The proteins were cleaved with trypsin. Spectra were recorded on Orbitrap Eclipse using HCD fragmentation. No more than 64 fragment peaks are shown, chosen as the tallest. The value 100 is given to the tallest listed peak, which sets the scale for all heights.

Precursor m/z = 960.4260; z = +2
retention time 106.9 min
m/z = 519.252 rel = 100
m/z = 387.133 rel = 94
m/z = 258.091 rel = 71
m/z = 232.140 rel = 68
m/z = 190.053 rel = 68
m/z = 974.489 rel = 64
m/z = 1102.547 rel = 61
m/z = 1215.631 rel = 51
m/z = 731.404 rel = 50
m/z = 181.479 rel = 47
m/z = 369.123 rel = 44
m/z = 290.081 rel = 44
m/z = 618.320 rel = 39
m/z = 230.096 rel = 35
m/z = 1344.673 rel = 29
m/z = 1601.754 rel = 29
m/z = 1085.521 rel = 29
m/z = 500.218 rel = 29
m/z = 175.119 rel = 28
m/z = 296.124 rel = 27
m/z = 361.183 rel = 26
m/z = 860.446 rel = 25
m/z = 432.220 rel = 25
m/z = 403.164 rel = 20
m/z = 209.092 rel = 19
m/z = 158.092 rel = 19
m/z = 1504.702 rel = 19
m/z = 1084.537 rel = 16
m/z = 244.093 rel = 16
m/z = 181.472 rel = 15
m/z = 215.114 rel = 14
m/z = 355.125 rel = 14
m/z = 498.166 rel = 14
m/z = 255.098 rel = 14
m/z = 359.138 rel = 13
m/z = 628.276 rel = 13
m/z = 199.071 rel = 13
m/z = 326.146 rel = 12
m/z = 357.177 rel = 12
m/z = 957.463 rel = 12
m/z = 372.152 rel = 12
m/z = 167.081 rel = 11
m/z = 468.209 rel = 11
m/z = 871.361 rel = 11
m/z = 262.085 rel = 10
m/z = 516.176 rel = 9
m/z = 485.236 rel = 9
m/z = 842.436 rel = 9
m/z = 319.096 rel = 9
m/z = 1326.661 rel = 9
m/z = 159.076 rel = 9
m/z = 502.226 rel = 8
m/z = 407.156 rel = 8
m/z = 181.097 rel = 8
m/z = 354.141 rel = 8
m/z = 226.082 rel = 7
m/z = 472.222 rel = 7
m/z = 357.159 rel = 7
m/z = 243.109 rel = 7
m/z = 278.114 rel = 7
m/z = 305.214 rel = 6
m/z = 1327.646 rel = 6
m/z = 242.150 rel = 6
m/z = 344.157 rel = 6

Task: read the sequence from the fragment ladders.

At charge 2+, a precursor m/z of 960.4260 gives a neutral mass of 1918.837 Da.

y series, reading in from the C-terminus, initial value water plus a proton (19.018):
y1 175.119: +156.101 = R
y2 232.140: +57.021 = G
y3 361.183: +129.043 = E
y4 432.220: +71.037 = A
y5 519.252: +87.032 = S
y6 618.320: +99.068 = V
y7 731.404: +113.084 = L/I
y8 860.446: +129.042 = E
y9 974.489: +114.043 = N
y10 1102.547: +128.058 = Q
y11 1215.631: +113.084 = L/I
y12 1344.673: +129.042 = E
y13 1504.702: +160.029 = C(+57.02)
y14 1601.754: +97.052 = P
End of the y ladder to MH+: 318.09 = unidentified residues

The b ions, taken from the N-terminus, build up from a proton (1.007):
b1 190.053: +189.046 = M(+15.99) with the terminal +42.01
b2 319.096: +129.043 = E

The matching peptide is [Acetyl]-M[Oxidation]EPC[Carbamidomethyl]ELQNELVSAEGR; 1918.840 Da is its calculated mass. The steps do not tell L from I, so the letters chosen there are not shown by the ladders.

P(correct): 0.99
Peaks accounted for: y1-NH3 158.09; internal SA 159.08; y1 175.12; b1 190.05; y2-NH3 215.11; internal NE-H2O 226.08; internal PC[Carbamidomethyl]-CO 230.10; y2 232.14; internal LQ 242.15; internal QN 243.11; internal NE 244.09; b2-CH4SO 255.10; internal PC[Carbamidomethyl] 258.09; internal C[Carbamidomethyl]E-CO 262.09; internal C[Carbamidomethyl]E 290.08; b2 319.10; y3-NH3 344.16; internal QNE-H2O 354.14; internal NEL 357.18; y3 361.18; internal EPC[Carbamidomethyl]-H2O 369.12; internal QNE 372.15; internal EPC[Carbamidomethyl] 387.13; internal C[Carbamidomethyl]EL 403.16; y4 432.22; internal ELQN 485.24; internal PC[Carbamidomethyl]EL 500.22; y5-NH3 502.23; internal EPC[Carbamidomethyl]E 516.18; y5 519.25; y6 618.32; internal PC[Carbamidomethyl]ELQ 628.28; y7 731.40; y8-H2O 842.44; y8 860.45; y9-NH3 957.46; y9 974.49; y10-H2O 1084.54; y10-NH3 1085.52; y10 1102.55; y11 1215.63; y12-H2O 1326.66; y12-NH3 1327.65; y12 1344.67; y13 1504.70; y14 1601.75